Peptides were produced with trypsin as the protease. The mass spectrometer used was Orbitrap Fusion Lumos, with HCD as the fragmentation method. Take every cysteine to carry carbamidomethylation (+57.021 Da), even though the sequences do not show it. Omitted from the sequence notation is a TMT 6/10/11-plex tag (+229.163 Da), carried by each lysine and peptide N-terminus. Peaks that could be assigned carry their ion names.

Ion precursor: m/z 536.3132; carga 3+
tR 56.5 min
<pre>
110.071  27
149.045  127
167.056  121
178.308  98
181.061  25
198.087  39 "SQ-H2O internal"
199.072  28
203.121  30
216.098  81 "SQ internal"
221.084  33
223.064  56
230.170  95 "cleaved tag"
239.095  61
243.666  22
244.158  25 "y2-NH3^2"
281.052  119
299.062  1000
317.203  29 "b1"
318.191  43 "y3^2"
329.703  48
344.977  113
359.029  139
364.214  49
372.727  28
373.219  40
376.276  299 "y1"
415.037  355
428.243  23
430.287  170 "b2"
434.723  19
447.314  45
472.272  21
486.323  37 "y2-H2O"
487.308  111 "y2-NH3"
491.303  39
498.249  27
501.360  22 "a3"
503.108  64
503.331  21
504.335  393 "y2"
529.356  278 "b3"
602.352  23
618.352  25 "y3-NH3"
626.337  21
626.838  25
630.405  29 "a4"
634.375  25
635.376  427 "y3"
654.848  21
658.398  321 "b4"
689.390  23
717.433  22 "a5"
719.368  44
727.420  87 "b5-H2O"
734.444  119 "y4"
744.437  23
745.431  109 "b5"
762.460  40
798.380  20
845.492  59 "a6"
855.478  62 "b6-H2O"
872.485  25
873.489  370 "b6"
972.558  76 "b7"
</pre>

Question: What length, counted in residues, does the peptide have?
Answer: 10 residues in total.

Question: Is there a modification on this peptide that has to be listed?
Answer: No, none.

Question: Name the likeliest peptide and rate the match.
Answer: SIVESQVMQK (very strong, 99%)

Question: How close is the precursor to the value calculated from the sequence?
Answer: A theoretical m/z of 536.3128 puts the error at +0.7 ppm.

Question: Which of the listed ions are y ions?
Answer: y1, y2, y3 and y4.

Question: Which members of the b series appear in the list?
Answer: b1, b2, b3, b4, b5, b6 and b7.